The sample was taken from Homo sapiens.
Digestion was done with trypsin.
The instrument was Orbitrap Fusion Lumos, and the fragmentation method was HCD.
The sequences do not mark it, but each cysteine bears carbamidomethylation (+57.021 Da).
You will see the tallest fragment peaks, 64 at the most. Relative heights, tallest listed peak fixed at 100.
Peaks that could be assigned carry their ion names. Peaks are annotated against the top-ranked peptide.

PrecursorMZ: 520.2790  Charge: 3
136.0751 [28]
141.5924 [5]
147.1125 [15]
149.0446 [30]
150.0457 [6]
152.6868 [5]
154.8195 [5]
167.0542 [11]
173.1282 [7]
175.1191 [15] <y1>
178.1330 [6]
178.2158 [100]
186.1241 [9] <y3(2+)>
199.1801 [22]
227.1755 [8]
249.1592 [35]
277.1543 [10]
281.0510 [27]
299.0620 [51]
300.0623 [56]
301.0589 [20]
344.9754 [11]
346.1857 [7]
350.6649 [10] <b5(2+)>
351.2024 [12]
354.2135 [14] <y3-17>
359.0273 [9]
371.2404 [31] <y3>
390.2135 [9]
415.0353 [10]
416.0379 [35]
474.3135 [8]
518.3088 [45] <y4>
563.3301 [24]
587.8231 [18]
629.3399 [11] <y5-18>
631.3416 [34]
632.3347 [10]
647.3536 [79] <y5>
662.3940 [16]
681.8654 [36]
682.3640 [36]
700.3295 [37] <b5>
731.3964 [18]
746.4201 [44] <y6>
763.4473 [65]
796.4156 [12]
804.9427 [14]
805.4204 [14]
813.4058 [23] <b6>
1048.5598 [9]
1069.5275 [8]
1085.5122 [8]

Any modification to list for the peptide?
Yes, it bears a diglycine remnant of ubiquitin on K2.

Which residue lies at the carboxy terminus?
Arginine, R.

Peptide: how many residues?
Length: 12 residues.

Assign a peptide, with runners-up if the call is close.
#1 DK[GG]INDLVEFPVR (confidence 0.99)

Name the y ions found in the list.
y1, y3, y4, y5 and y6.